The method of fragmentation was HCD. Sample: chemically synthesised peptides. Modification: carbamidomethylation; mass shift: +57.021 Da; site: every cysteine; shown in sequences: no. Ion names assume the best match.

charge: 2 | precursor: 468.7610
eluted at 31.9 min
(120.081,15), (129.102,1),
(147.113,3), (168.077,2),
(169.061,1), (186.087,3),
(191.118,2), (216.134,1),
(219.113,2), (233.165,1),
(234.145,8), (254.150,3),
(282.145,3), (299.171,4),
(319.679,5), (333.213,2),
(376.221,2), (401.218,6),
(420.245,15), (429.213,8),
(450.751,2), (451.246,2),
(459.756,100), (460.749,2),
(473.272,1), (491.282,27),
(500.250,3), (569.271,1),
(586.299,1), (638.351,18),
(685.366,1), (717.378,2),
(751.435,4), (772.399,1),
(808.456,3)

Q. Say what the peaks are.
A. y1 +K (147.113), y2 +S (234.145), y3 +V (333.213), y4 +S (420.245), y5 +A (491.282), y6 +F (638.351), y6²⁺ (319.679), y7 +L (751.435), y7²⁺ (376.221), y8 +G (808.456), b2 +QG (186.087), b3 +L (299.171), y1-H2O (129.102), y2-H2O (216.134), y5-H2O (473.272), b2-H2O (168.077), b2-NH3 (169.061), b3-NH3 (282.145), b4-NH3 (429.213), b5-NH3 (500.250), b6-H2O (586.299), b7-H2O (685.366), b8-H2O (772.399), parent-H2O²⁺ (459.756), internal-FA-CO (191.118), internal-FA (219.113), immonium F (120.081)

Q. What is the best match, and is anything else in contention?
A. QGLFASVSK, very strong, 99%

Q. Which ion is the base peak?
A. m/z 459.756 = parent-H2O²⁺; the whole peptide after loss of water.